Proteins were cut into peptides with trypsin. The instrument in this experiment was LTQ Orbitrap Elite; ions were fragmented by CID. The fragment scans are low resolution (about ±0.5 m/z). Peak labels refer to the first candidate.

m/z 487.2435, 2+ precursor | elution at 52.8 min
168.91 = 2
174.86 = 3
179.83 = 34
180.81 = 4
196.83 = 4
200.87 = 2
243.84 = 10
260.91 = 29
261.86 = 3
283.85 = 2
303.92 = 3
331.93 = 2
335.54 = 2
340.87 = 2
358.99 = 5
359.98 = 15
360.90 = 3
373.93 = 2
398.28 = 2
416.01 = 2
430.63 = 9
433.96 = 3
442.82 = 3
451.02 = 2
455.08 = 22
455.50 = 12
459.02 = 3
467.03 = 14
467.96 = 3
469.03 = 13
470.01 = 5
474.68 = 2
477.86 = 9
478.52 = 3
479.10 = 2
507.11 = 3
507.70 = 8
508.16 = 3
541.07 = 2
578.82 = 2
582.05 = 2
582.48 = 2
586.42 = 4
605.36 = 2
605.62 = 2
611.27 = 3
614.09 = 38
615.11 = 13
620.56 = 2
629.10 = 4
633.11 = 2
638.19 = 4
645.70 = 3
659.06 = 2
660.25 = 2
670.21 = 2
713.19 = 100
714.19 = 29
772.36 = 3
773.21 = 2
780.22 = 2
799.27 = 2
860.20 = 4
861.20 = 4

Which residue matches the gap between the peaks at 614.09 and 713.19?
The residue mass of valine (V) is 99.07, which matches the gap of 99.10.

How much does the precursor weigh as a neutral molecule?
Neutral mass: 972.472 Da; formula: (m/z − 1.00728) × 2.

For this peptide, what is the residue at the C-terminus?
The residue is arginine (R).

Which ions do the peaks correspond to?
174.86 is y_1+, 303.92 is y_2+, 467.03 is y_3+, 614.09 is y_4+, 713.19 is y_5+, 860.20 is y_6+, 430.63 is y_6++, 260.91 is b_2+, 359.98 is b_3+, 507.11 is b_4+, 799.27 is b_6+, 477.86 is parent-H2O++, 360.90 is b_3+ isotope, 467.96 is y_3+ isotope, 615.11 is y_4+ isotope, 714.19 is y_5+ isotope

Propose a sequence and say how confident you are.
{"LM(ox)VFYER": 0.99}

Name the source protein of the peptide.
NADH-quinone oxidoreductase subunit D (nuoD, B5ZYL5, Rhizobium leguminosarum), residues 139 to 145 (not unique: other genes encoding it, 1).